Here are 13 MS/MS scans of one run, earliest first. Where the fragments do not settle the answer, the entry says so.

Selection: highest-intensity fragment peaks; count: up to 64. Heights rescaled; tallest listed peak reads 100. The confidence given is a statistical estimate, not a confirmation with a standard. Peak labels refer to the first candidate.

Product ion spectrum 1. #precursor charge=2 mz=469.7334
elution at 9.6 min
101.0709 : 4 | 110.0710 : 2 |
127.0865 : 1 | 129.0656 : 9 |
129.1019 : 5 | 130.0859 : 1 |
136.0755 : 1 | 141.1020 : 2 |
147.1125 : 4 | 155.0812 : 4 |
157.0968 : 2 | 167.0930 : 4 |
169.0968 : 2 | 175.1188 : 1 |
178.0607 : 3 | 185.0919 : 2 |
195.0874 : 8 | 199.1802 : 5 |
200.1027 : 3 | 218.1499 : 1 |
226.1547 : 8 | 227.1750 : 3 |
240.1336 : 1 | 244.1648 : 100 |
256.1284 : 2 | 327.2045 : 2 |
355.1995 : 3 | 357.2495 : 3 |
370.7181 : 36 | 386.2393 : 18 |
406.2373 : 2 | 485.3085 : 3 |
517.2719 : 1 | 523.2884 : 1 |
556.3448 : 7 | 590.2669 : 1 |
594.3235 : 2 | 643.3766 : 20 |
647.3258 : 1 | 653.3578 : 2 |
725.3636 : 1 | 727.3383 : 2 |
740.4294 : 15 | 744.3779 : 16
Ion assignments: 175.12 y1 +R; 647.33 y5; 744.38 y6 +P; 195.09 b2 +GH; 727.34 y6-NH3; 167.09 a2; 101.07 imm. Q; 110.07 imm. H
Rank 1: GHPSAQWR, probability 90%
Apparently also in the isolation window: GAAPSAVPAAK [z=2] - 129.07 b2; 147.11 y1; 200.10 b3; 218.15 y2; 386.24 y4; 485.31 y5; 556.34 y6; 643.38 y7; 740.43 y8

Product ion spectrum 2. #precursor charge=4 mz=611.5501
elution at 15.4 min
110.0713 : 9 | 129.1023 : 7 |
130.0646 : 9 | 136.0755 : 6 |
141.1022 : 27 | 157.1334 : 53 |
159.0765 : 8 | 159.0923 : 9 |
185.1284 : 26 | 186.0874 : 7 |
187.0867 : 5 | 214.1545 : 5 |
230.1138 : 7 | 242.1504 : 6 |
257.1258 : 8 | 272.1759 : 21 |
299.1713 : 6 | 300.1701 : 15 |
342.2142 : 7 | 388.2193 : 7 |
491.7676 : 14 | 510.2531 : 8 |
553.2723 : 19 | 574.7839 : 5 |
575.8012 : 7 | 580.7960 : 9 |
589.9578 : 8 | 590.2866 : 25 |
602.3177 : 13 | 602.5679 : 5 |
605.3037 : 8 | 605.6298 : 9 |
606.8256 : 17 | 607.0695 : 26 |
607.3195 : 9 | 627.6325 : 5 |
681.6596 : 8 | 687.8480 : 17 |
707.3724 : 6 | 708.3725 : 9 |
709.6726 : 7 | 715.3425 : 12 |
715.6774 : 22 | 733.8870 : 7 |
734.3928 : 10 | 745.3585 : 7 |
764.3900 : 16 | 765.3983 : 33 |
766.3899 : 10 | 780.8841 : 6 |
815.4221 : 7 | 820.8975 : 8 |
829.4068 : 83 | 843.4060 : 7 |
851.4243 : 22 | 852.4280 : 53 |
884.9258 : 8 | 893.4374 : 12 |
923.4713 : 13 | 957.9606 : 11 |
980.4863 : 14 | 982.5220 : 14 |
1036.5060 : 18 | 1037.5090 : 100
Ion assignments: 687.85 y12²⁺; 745.36 y13²⁺ +D; 780.88 y14²⁺ +A; 829.41 y15²⁺ +P; 553.27 y15³⁺; 893.44 y16²⁺ +Q; 957.96 y17²⁺ +E; 681.66 y19³⁺ +GA; 715.34 y20³⁺ +T; 300.17 b2 +LW; 627.63 b17³⁺; 820.90 y15-NH3²⁺; 884.93 y16-NH3²⁺; 272.18 a2; 230.11 internal TGA; 110.07 imm. H; 136.08 imm. Y; 159.09 imm. W; 715.68 y20³⁺ 13C
Rank 1: LWTGAEQPADHLRYGQGHGHGR, probability 90%
Apparently also in the isolation window: ALGGASGGYVSGPK [z=2] - 185.13 b2; 242.15 b3; 299.17 b4; 388.22 y4; 707.37 y7; 764.39 y8; 851.42 y9; 1036.51 y12

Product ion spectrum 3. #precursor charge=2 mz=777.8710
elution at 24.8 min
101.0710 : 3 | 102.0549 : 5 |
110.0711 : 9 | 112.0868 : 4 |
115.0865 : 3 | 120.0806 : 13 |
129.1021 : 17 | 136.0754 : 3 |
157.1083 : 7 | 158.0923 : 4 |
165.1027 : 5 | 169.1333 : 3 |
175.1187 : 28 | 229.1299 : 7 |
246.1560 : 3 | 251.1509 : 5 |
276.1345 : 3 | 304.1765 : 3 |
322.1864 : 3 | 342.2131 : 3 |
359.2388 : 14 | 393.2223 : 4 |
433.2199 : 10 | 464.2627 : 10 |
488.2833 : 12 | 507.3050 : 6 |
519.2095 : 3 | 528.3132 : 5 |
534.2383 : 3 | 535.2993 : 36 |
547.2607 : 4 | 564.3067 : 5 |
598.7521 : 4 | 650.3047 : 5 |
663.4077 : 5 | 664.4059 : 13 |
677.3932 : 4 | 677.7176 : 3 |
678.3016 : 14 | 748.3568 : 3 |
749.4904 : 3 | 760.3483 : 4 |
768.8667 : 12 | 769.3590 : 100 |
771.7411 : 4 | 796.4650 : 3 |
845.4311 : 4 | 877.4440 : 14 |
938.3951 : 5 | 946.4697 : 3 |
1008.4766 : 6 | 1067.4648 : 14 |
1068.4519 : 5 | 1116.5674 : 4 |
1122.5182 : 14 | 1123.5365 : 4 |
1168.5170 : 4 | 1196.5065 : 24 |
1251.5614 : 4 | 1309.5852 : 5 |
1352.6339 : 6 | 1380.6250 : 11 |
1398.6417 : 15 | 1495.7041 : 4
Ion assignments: 175.12 y1 +R; 246.16 y2 +A; 359.24 y3 +I; 488.28 y4 +E; 877.44 y7 +PYE; 1008.48 y8 +M; 1122.52 y9 +N; 1251.56 y10 +E; 1398.64 y11 +F; 304.18 b2 +RF; 433.22 b3 +E; 547.26 b4 +N; 678.30 b5 +M; 1067.46 b8 +PYE; 534.24 b8²⁺; 1196.51 b9 +E; 598.75 b9²⁺; 1309.59 b10 +I; 1380.63 b11 +A; 157.11 y1-H2O; 158.09 y1-NH3; 229.13 y2-NH3; 342.21 y3-NH3; 650.30 a5; 1352.63 a11; 768.87 prec-H2O²⁺; 769.36 prec-NH3²⁺; 519.21 internal PYEE; 102.05 imm. E; 112.09 imm. R-NH3; 120.08 imm. F; 136.08 imm. Y
Rank 1: RFENMPYEEIAR, probability 99%

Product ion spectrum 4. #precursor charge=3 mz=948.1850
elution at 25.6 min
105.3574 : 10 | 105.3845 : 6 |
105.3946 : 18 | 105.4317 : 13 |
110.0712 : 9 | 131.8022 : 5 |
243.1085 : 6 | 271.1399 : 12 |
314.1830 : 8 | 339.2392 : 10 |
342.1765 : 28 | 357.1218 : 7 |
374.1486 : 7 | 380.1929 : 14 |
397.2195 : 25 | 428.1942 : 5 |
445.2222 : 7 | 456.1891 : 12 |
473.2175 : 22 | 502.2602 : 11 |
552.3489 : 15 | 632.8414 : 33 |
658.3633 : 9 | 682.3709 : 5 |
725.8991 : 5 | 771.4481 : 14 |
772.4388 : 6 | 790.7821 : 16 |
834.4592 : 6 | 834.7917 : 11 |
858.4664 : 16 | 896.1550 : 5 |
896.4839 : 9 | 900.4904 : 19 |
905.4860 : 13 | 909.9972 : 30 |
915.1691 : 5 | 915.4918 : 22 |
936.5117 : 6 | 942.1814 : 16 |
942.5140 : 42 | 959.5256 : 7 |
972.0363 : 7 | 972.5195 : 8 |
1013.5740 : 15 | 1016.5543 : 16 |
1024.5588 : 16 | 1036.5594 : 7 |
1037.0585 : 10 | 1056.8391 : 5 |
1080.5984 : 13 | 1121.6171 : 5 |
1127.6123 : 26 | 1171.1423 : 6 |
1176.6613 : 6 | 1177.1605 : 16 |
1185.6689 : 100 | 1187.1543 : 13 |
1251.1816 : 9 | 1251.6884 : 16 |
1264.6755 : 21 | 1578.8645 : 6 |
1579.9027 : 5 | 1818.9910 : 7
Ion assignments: 502.26 y6; 658.36 y7 +R; 771.45 y8 +I; 900.49 y9 +E; 1013.57 y10 +I; 1127.61 y11 +N; 1264.68 y12 +H; 632.84 y12²⁺; 682.37 y13²⁺ +V; 725.90 y14²⁺ +S; 1818.99 y18; 910.00 y18²⁺; 959.53 y19²⁺ +V; 1016.55 y20²⁺ +N; 1080.60 y21²⁺ +K; 1185.67 y23²⁺ +PL; 1251.18 y24²⁺ +M; 896.16 y26³⁺ +NA; 271.14 b3 +VGN; 342.18 b4 +A; 473.22 b5 +M; 1024.56 b10; 1121.62 b11 +P; 1578.86 b16; 858.47 b17²⁺ +H; 915.49 b18²⁺ +N; 972.04 b19²⁺ +I; 1036.56 b20²⁺ +E; 1171.14 b22²⁺ +IR; 1176.66 y23-H2O²⁺; 1177.16 y23-NH3²⁺; 456.19 b5-NH3; 397.22 b8-H2O²⁺; 314.18 a4; 445.22 a5; 942.18 prec-H2O³⁺; 942.51 prec-NH3³⁺; 243.11 internal GNA; 339.24 internal PLK; 374.15 internal GNAM; 552.35 internal PLKNV; 110.07 imm. H; 896.48 y26³⁺ 13C; 1037.06 b20²⁺ 13C; 1251.69 y24²⁺ 13C
Rank 1: VGNAMPLKNVPLGTSVHNIEIRPGSGGK, probability 99%

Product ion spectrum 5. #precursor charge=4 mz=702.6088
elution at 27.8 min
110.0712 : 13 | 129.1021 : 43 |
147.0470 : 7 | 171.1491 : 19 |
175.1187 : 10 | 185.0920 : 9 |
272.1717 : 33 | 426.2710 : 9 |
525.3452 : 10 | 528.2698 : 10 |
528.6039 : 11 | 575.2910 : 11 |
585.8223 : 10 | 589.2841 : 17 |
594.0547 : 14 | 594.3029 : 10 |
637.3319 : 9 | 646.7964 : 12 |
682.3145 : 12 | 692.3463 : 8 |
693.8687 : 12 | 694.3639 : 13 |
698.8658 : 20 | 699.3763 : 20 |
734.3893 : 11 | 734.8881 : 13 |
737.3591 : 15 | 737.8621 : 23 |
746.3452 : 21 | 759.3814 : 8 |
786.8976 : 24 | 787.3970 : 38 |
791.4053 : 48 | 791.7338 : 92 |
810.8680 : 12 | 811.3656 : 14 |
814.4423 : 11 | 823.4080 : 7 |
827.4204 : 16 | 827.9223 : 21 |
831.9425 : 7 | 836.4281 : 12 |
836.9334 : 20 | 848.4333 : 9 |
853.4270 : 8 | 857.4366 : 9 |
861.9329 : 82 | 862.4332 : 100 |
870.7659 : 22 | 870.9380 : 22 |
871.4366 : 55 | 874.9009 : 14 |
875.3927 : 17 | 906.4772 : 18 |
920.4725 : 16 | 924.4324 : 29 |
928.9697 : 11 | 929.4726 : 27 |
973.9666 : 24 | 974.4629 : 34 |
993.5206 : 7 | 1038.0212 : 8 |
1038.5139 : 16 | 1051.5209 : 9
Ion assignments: 175.12 y1 +R; 737.36 y11²⁺; 786.90 y12²⁺ +V; 836.43 y13²⁺ +V; 928.97 y15²⁺ +NA; 637.33 b6; 823.41 b7 +W; 827.42 y13-H2O²⁺; 827.92 y13-NH3²⁺; 171.15 a2; 110.07 imm. H; 737.86 y11²⁺ 13C; 787.40 y12²⁺ 13C; 836.93 y13²⁺ 13C
Rank 1: VVSHDVWKNAVVFETYKDREMVR, probability 90%

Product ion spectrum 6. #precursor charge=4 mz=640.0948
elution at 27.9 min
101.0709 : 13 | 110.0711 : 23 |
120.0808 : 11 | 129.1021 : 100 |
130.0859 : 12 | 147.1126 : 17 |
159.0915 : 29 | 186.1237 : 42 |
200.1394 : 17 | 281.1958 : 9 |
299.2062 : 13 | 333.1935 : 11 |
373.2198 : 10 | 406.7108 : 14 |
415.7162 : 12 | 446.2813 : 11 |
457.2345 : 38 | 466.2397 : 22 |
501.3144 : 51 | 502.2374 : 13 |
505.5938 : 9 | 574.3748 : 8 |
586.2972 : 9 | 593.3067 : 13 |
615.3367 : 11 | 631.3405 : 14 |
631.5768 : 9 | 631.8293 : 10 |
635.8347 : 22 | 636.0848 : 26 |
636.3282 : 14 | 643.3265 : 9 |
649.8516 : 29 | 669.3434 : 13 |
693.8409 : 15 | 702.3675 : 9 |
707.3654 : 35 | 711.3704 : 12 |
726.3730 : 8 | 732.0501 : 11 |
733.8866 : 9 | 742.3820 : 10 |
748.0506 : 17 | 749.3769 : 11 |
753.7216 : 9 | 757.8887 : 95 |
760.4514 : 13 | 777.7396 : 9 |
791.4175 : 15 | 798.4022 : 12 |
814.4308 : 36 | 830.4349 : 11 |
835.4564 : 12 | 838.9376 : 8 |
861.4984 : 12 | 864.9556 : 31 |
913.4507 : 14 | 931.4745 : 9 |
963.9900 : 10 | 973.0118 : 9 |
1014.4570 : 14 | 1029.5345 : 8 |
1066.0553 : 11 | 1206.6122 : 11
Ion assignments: 147.11 y1 +K; 333.19 y2 +W; 446.28 y3 +L; 574.37 y4 +K; 760.45 y5 +W; 861.50 y6 +T; 1206.61 y9 +DET; 838.94 y13²⁺; 963.99 y15²⁺ +LH; 1066.06 y17²⁺ +GF; 753.72 y18³⁺ +Q; 791.42 y19³⁺ +I; 186.12 b2 +GK; 299.21 b3 +I; 733.89 b13²⁺; 798.40 b14²⁺ +E; 742.38 b19³⁺; 129.10 y1-H2O; 130.09 y1-NH3; 830.43 y13-NH3²⁺; 281.20 b3-H2O; 635.83 prec-NH3⁴⁺; 101.07 imm. Q; 110.07 imm. H; 120.08 imm. F; 159.09 imm. W; 636.08 prec-NH3⁴⁺ 13C
Rank 1: GKIQGFLHKNEVDETTWKLWK, probability 99%

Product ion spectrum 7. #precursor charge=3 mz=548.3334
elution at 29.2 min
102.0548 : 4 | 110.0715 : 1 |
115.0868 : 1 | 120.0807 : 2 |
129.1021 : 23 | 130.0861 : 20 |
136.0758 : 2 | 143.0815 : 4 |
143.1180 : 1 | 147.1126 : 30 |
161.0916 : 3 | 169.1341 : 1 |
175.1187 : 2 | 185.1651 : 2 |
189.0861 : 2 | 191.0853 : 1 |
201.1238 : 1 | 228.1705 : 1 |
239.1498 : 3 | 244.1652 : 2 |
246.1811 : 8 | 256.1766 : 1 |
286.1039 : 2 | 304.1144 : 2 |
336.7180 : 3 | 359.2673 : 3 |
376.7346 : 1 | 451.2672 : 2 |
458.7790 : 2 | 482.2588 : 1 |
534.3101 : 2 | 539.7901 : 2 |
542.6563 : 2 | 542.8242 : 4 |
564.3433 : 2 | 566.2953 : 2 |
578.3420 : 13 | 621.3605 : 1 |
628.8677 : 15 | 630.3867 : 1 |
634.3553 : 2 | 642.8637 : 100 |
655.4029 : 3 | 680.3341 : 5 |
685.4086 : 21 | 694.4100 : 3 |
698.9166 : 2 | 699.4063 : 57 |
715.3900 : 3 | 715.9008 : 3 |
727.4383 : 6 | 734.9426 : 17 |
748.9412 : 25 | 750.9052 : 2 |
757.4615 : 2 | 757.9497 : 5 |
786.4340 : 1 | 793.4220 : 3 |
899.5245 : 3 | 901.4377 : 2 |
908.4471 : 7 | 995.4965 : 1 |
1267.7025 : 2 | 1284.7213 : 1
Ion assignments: 147.11 y1 +K; 246.18 y2 +V; 359.27 y3 +L; 630.39 y6 +AAE; 727.44 y7 +P; 694.41 y12²⁺; 256.18 b2 +VR; 336.72 b5²⁺ +LFR; 458.78 b7²⁺ +PF; 542.82 b9²⁺ +PA; 578.34 b10²⁺ +A; 1284.72 b11 +E; 642.86 b11²⁺; 699.41 b12²⁺ +L; 748.94 b13²⁺ +V; 129.10 y1-H2O; 130.09 y1-NH3; 228.17 y2-H2O; 685.41 y12-H2O²⁺; 239.15 b2-NH3; 120.08 b2-NH3²⁺; 655.40 b5-NH3; 376.73 b6-NH3²⁺; 899.52 b7-NH3; 534.31 b9-NH3²⁺; 1267.70 b11-NH3; 634.36 b11-NH3²⁺; 542.66 prec-NH3³⁺; 115.09 internal AA-CO; 143.08 internal AA; 482.26 internal PAAEL; 102.05 imm. E
Rank 1: VRLFRPFPAAELVK, probability 99%

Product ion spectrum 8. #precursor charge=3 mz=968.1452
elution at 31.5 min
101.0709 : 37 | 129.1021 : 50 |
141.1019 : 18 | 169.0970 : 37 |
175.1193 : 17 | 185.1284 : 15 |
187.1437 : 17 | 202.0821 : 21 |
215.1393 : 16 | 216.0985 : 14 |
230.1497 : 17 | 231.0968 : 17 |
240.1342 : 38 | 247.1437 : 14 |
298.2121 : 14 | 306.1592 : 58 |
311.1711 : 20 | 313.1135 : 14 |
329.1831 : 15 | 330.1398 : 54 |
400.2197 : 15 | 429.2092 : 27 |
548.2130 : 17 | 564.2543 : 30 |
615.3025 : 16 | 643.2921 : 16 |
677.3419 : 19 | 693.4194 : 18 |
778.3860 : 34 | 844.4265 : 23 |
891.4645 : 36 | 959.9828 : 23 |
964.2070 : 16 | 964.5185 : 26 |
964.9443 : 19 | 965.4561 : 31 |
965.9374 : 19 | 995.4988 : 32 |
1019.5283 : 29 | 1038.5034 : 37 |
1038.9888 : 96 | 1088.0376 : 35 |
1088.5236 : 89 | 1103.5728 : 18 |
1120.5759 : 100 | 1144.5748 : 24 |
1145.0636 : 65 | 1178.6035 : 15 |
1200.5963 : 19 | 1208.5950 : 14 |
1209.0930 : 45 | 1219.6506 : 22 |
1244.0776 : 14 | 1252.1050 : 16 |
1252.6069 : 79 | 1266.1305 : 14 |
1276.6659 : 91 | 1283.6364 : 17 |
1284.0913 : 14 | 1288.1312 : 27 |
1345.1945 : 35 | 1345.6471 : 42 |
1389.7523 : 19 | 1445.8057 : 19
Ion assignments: 175.12 y1 +R; 306.16 y2 +M; 964.94 y17²⁺; 1038.50 y18²⁺ +F; 1088.04 y19²⁺ +V; 1144.57 y20²⁺ +L; 1208.60 y21²⁺ +Q; 1252.11 y22²⁺ +S; 215.14 b2 +IT; 329.18 b3 +N; 400.22 b4 +A; 615.30 b6 +SQ; 311.17 b3-H2O; 1103.57 b10-H2O; 187.14 a2; 101.07 imm. Q
Rank 1: ITNASQLVFFTTATDRNPAKSSMDMR, probability 90%
Apparently also in the isolation window: TETTDLGVTQLTLSNGMR [z=2] - 231.10 b2; 564.25 y5; 677.34 y6; 778.39 y7; 1019.53 y9; 1120.58 y10; 1219.65 y11; 1276.67 y12; 1389.75 y13

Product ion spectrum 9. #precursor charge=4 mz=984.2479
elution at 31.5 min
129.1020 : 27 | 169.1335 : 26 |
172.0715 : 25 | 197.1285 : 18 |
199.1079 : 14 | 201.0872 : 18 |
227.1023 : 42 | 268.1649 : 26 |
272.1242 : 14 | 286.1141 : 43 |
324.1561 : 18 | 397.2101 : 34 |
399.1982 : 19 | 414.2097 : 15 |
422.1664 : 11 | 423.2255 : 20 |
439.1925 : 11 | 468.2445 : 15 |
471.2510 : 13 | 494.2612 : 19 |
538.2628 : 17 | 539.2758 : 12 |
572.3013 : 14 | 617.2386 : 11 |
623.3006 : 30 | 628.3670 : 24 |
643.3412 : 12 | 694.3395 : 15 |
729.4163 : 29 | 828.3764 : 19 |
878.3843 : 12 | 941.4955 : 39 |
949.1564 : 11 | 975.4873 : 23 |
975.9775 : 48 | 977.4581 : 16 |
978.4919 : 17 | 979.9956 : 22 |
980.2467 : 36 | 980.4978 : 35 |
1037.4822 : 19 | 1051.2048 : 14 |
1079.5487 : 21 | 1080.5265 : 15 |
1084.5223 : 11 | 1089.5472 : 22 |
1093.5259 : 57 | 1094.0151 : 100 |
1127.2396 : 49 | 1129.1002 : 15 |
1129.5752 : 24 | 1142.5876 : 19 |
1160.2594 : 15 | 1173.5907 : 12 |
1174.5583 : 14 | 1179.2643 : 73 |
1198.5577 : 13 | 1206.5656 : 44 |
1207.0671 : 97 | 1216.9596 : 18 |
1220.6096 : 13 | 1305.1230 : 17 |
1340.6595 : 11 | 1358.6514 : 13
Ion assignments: 628.37 y6; 729.42 y7 +T; 941.50 y9 +PD; 471.25 y9²⁺; 1079.55 y20²⁺; 1051.20 y28³⁺; 1089.55 y29³⁺ +D; 1127.24 y30³⁺ +L; 1160.26 y31³⁺ +V; 1179.26 y32³⁺ +G; 1216.96 y33³⁺ +L; 172.07 b2 +NG; 286.11 b3 +N; 399.20 b4 +L; 1173.59 b11; 129.10 y1-H2O; 414.21 y8-NH3²⁺; 439.19 b5-NH3; 538.26 b6-NH3; 980.00 prec-NH3⁴⁺; 272.12 internal PSS; 980.25 prec-NH3⁴⁺ 13C; 980.50 prec-NH3⁴⁺ 13C2
Rank 1: NGNLGVLDYARYQNVVADTKMRDSIAQPDTPPSSIK, probability 90%

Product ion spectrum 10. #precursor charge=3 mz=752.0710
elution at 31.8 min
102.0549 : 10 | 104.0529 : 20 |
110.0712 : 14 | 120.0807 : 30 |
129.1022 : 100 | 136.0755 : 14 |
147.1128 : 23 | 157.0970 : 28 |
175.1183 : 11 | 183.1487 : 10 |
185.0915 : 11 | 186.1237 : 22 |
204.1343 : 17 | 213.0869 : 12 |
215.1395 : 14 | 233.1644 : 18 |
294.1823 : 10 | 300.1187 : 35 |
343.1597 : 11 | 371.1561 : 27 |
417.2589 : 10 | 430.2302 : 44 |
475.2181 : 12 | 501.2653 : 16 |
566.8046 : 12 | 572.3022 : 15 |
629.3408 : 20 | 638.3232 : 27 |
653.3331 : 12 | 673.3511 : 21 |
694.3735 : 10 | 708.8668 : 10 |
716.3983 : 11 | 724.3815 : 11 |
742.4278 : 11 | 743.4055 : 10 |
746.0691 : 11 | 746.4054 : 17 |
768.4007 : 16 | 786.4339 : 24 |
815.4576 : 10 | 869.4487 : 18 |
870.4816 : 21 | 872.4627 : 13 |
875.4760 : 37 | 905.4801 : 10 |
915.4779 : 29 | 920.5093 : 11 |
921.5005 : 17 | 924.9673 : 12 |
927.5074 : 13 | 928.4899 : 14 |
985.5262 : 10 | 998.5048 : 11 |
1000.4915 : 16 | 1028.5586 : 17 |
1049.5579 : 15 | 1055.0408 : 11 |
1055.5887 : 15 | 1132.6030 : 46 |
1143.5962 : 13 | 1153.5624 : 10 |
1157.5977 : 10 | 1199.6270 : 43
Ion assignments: 147.11 y1 +K; 294.18 y2 +F; 204.13 y3²⁺ +L; 1153.56 y10; 928.49 y16²⁺; 1049.56 y18²⁺ +EI; 157.10 b2 +GV; 653.33 y12-H2O²⁺; 869.45 y15-NH3²⁺; 915.48 b17-H2O²⁺; 129.10 a2; 746.07 prec-H2O³⁺; 746.41 prec-NH3³⁺; 102.05 imm. E; 104.05 imm. M; 120.08 imm. F
Rank 1: GVEITRFKGLGEMDAKDLFK, probability 90%
Apparently also in the isolation window: RFLPDLQGKPSEAVVEELAR [z=3] - 175.12 y1; 417.26 b3; 629.34 b5; 716.40 y6; 742.43 b6; 815.46 y7; 870.48 b7; 927.51 b8; 1199.63 y11

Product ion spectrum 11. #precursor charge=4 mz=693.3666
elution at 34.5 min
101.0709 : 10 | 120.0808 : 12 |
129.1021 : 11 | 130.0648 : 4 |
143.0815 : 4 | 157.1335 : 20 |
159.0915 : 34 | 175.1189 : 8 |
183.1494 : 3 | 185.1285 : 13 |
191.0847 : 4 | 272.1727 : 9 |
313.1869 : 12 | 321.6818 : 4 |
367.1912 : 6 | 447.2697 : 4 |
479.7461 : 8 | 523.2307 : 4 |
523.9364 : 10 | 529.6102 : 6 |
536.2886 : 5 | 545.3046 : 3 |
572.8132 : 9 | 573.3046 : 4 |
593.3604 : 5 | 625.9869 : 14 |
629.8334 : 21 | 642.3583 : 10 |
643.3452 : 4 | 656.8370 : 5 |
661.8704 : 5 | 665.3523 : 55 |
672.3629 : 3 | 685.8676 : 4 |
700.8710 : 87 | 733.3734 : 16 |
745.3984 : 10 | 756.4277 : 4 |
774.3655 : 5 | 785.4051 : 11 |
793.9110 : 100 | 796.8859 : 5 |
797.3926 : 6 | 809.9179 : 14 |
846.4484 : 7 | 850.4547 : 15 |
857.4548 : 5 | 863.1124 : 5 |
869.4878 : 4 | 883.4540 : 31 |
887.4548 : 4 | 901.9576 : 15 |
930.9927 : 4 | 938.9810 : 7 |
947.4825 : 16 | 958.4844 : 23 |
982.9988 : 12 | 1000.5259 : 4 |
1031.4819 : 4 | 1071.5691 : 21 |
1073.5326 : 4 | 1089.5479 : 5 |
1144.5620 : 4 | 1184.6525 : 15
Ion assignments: 175.12 y1 +R; 447.27 y4 +SGK; 572.81 y10²⁺; 629.83 y11²⁺ +N; 665.35 y12²⁺ +A; 700.87 y13²⁺ +A; 793.91 y14²⁺ +W; 529.61 y14³⁺; 850.45 y15²⁺ +L; 185.13 b2 +AL; 643.35 b6; 756.43 b7 +L; 958.48 b9 +SD; 479.75 b9²⁺; 1071.57 b10 +L; 536.29 b10²⁺; 1184.65 b11 +L; 685.87 b12²⁺ +W; 656.84 y12-NH3²⁺; 785.41 y14-NH3²⁺; 947.48 b18-NH3²⁺; 157.13 a2; 143.08 internal AA; 101.07 imm. Q; 159.09 imm. W
Rank 1: ALSQKDLSDLLWAANGINRQESGKR, probability 90%

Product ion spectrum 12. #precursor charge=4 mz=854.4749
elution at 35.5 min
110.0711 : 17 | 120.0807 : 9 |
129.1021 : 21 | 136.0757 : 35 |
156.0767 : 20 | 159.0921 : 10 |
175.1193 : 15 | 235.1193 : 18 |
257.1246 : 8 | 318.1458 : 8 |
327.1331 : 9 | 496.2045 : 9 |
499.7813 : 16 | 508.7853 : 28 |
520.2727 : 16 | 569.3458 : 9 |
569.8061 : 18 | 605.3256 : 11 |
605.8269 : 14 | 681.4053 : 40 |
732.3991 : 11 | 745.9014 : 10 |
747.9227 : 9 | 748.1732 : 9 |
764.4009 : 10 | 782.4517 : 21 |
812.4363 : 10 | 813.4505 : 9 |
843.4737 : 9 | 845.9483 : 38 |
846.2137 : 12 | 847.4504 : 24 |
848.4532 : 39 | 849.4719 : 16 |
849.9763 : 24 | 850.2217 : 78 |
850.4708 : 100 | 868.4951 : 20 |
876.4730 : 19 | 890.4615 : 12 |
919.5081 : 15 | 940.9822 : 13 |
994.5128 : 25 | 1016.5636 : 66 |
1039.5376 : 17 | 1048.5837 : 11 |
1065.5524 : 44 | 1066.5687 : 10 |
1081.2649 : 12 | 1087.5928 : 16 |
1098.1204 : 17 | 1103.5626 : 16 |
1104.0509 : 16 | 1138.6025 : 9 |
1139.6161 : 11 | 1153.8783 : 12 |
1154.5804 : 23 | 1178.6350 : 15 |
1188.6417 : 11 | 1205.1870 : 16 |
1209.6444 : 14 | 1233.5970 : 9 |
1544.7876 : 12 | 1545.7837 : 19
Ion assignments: 175.12 y1 +R; 849.47 y21³⁺; 868.50 y22³⁺ +G; 812.44 b7; 1178.64 b11; 1139.62 b20²⁺; 843.47 b22³⁺ +HL; 849.98 prec-H2O⁴⁺; 850.22 prec-NH3⁴⁺; 110.07 imm. H; 120.08 imm. F; 850.47 prec-NH3⁴⁺ 13C
Rank 1: QAIDRLDGLVPRQNIFILTNHLQEAEVRR, probability 60%

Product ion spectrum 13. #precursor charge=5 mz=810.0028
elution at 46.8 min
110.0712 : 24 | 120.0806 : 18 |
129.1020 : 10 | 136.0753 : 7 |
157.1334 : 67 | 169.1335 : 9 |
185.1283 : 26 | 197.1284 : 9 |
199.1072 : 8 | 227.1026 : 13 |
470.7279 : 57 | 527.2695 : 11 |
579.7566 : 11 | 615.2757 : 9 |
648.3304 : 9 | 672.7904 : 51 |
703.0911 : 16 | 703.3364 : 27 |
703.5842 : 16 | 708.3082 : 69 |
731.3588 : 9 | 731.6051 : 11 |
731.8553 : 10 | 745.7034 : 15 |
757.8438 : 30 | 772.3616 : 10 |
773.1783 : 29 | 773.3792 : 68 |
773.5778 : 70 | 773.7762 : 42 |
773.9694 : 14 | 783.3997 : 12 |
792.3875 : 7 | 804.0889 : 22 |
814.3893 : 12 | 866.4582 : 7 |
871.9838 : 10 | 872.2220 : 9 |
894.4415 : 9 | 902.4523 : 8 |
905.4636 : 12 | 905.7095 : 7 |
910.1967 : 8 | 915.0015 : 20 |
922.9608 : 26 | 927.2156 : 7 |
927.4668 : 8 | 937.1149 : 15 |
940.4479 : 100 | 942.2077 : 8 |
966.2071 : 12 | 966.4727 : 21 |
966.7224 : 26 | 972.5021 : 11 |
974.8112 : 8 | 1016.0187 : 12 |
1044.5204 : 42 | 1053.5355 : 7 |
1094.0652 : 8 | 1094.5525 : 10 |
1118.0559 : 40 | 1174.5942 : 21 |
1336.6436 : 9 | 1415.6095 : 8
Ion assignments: 772.36 y6; 940.45 y8 +PA; 470.73 y8²⁺; 1053.54 y9 +L; 527.27 y9²⁺; 894.44 y15²⁺; 922.96 y16²⁺ +G; 972.50 y17²⁺ +V; 1016.02 y18²⁺ +S; 1044.52 y19²⁺ +G; 1118.06 y20²⁺ +F; 745.70 y20³⁺; 1174.59 y21²⁺ +L; 783.40 y21³⁺; 773.18 y35⁵⁺; 185.13 b2 +AL; 157.13 a2; 110.07 imm. H; 120.08 imm. F; 773.38 y35⁵⁺ 13C; 773.58 y35⁵⁺ 13C2; 773.78 y35⁵⁺ 13C3
Rank 1: ALPEETIRACEEADAVLFGSVGGPKWEHLPANEQPER, probability 90%

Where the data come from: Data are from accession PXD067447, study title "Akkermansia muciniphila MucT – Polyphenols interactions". In terms of species, the sample is from Akkermansia muciniphila ATCC BAA-835. Experimental condition: strain: MucT (ATCC BAA-835); material: cells; medium: basal medium; treatment: vehicle control; time: 21 h. The digestion used trypsin. MS/MS on Orbitrap Exploris 480, fragmentation by HCD.